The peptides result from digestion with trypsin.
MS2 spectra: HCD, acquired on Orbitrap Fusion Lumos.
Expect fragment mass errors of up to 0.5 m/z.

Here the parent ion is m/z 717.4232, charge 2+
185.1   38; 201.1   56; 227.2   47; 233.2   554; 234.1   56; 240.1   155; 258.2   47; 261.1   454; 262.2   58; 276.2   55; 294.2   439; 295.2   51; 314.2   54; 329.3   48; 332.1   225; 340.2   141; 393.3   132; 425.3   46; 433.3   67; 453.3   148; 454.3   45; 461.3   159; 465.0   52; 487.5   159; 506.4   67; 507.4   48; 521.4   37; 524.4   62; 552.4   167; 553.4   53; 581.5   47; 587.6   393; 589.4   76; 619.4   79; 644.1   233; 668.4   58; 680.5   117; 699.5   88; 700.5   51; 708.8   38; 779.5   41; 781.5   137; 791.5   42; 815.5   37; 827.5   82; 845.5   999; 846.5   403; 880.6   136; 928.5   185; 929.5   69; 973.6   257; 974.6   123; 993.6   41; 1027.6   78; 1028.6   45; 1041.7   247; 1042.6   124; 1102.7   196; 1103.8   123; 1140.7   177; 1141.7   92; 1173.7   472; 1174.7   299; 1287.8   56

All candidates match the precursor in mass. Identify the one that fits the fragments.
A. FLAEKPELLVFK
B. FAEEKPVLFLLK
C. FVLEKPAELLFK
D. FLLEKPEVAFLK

Which one? A, FLAEKPELLVFK. Count of matched b and y ions: 22 for A, 4 for B, 6 for C and 7 for D.

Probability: 99%
Labelled peaks:
mz,ion
233.2,a2
261.1,b2
276.2,y2-H2O
294.2,y2
314.2,b3-H2O
332.1,b3
393.3,y3
433.3,a4
461.3,b4
487.5,y8^2
506.4,y4
587.6,y10^2
589.4,b5
619.4,y5
644.1,y11^2
668.4,b6-H2O
815.5,b7
827.5,y7-H2O
845.5,y7
846.5,y7 iso1
928.5,b8
929.5,b8 iso1
973.6,y8
974.6,y8 iso1
1041.7,b9
1042.6,b9 iso1
1102.7,y9
1103.8,y9 iso1
1140.7,b10
1141.7,b10 iso1
1173.7,y10
1174.7,y10 iso1
1287.8,b11